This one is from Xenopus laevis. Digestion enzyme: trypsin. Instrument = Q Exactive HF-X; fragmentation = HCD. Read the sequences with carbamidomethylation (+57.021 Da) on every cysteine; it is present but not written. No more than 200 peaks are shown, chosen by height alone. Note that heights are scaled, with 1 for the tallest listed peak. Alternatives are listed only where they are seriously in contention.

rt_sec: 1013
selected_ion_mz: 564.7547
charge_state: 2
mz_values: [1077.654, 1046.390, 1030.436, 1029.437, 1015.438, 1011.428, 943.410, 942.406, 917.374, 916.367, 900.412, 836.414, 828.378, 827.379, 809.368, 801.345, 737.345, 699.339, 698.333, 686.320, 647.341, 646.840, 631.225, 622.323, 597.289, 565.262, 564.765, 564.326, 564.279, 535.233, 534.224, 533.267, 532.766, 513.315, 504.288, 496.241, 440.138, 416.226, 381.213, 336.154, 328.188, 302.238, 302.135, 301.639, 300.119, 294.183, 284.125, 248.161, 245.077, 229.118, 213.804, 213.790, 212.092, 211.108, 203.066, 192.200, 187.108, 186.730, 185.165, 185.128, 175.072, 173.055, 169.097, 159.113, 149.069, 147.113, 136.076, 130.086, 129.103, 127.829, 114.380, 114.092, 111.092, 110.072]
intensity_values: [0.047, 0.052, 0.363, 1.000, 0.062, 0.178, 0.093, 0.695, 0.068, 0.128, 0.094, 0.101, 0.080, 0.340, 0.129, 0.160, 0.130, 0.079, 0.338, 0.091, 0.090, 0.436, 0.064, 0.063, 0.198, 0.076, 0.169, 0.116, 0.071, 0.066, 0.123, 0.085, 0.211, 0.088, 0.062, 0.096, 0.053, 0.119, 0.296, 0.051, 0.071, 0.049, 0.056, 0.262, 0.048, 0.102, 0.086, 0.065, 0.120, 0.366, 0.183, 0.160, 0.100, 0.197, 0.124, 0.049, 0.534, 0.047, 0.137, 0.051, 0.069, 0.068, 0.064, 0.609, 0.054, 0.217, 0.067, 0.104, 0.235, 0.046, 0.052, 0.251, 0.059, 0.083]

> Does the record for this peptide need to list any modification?
No, none to report.

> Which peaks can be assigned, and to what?
- 1029.44: y9
- 942.41: y8
- 159.11: a2
- 187.11: b2
- 1030.44: y9 13C
- 827.38: y7
- 698.33: y6
- 381.21: y3
- 129.10: y1-H2O
- 147.11: y1
- 597.29: y5
- 1011.43: y9-H2O
- 809.37: y7-H2O
- 203.07: int SD
- 245.08: int DE
- 130.09: y1-NH3
- 294.18: y2
- 496.24: y4
- 943.41: y8 13C
- 284.13: b3-H2O
- 828.38: y7 13C
- 699.34: y6 13C
- 175.07: int SD-CO
- 169.10: b2-H2O
- 302.14: b3

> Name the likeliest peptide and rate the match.
* VSDETTDSFK (99%)